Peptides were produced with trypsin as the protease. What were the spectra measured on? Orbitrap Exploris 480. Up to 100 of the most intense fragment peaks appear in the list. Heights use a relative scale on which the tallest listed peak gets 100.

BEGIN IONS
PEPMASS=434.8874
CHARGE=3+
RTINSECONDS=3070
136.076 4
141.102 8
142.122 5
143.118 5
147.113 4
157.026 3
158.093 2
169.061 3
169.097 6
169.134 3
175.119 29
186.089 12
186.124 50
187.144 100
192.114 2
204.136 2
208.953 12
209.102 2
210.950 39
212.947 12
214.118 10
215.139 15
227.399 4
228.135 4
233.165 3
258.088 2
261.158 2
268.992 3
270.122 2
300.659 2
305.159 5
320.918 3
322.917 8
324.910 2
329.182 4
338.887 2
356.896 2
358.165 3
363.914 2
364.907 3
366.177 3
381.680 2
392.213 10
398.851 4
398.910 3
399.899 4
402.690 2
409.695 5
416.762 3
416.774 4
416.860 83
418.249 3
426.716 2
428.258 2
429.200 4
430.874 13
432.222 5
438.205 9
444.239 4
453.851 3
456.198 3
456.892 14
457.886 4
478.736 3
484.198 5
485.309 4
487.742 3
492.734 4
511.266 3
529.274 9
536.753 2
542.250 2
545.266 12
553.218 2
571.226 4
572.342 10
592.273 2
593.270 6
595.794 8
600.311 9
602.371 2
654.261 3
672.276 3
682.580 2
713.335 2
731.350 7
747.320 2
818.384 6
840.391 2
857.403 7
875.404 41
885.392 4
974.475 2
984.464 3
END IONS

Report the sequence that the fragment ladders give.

Neutral precursor mass: 1301.640 Da, from m/z 434.8874 at charge 3+.

y series, reading in from the C-terminus, initial value water plus a proton (19.018):
y1 147.113: +128.095 = K
y2 204.136: +57.023 = G
y4 392.213: +188.077 = maybe G + M, or S + T; order not shown
y5 529.274: +137.061 = H
y6 600.311: +71.037 = A
y7 731.350: +131.039 = M
y8 818.384: +87.034 = S
y9 875.404: +57.020 = G
y10 974.475: +99.071 = V
Gap between the last y ion and the whole peptide (MH+): 328.17 = a gap that this step does not resolve

Here is the b series, read from the N-terminus and starting from a proton (1.007):
b2 215.139: +214.132 = maybe L/I + T; order not shown
b3 329.182: +114.043 = N

Partial sequence: <214.132>NVGSMAH<188.077>GK.

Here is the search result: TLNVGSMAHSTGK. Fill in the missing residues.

- TL: calculated 214.132, observed 214.132
- ST: calculated 188.080, observed 188.077
The peptide's calculated mass is 1301.640 Da.

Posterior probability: 99%
Peaks accounted for: [(147.11, "y1"), (186.12, "y2-18"), (187.14, "a2"), (204.14, "y2"), (215.14, "b2"), (300.66, "y6^2"), (329.18, "b3"), (366.18, "y7^2"), (392.21, "y4"), (409.70, "y8^2"), (429.20, "y9-18^2"), (438.21, "y9^2"), (478.74, "y10-18^2"), (487.74, "y10^2"), (511.27, "y5-18"), (529.27, "y5"), (600.31, "y6"), (713.34, "y7-18"), (731.35, "y7"), (818.38, "y8"), (857.40, "y9-18"), (875.40, "y9"), (974.48, "y10")]